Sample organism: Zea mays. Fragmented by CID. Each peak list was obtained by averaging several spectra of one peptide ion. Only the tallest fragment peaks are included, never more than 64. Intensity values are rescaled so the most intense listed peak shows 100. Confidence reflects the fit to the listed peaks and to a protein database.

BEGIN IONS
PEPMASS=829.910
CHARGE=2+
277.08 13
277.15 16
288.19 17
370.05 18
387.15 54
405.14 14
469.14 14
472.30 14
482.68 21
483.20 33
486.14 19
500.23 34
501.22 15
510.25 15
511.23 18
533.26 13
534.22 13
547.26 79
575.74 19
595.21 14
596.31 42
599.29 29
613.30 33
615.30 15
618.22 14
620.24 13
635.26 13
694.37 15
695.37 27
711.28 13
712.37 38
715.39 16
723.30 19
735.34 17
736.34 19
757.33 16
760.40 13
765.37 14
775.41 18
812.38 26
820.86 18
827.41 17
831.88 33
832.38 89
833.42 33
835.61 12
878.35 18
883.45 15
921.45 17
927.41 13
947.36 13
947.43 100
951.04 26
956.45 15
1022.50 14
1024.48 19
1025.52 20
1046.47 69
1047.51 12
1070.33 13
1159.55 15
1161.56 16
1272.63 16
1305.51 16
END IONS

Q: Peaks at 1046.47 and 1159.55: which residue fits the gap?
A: Here the gap is 113.08, a match for leucine or isoleucine (L/I) with its residue mass of 113.08.

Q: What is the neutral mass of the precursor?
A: 1657.805 Da. Working: subtract the proton mass 1.00728 from the m/z, then multiply by 2.

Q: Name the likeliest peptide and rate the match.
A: EQELLVDPSTPSESK (0.99)

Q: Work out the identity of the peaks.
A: b3+ at 387.15, b4-NH3+ at 483.20, b4+ at 500.23, y5+ at 547.26, b5+ at 613.30, b6-H2O+ at 694.37, b6+ at 712.37, y7+ at 735.34, y14++ at 765.37, b7+ at 827.41, y8+ at 832.38, y9+ at 947.43, y10+ at 1046.47, y11+ at 1159.55, y12+ at 1272.63

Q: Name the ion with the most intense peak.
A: Ion y9+ is the peak at m/z 947.43: the last 9 residues (DPSTPSESK), charge 1+.

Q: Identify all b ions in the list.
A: b3, b4, b5, b6 and b7.

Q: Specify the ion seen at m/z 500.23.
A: That peak, m/z 500.23, is b4+: the first 4 residues (EQEL), charge 1+.

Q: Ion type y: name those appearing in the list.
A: y5, y7, y8, y9, y10, y11, y12 and y14.